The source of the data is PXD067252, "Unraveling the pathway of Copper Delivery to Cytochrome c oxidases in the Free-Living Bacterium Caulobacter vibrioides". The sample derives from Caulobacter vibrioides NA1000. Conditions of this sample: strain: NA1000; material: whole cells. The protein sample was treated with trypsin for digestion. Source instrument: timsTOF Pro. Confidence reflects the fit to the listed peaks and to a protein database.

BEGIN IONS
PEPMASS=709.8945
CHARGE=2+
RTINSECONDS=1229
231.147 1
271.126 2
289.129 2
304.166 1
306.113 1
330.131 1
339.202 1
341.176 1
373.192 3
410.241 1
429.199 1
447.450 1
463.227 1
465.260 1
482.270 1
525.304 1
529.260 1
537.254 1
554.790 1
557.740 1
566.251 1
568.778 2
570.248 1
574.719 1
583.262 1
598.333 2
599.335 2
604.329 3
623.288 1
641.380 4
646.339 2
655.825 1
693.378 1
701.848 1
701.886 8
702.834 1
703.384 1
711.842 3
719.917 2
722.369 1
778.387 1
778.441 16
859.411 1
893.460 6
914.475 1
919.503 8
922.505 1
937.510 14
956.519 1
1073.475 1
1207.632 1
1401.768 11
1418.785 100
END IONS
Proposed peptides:
#1 VLVVDDHPVNRR - highly likely
Monoisotopic mass: 1417.7790 Da; Share of listed intensity explained: 55%; Bond coverage: 3 of 11; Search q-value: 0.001; Source protein: histidine kinase (CCNA_03171, A0A0H3CCG2); Species: Caulobacter vibrioides; Residues whose order the peaks leave open: V1-D5, P8-R12
Peaks accounted for: y5 (641.380); y6 (778.441); y7 (893.460); b9-H2O (956.519); parent (1418.785)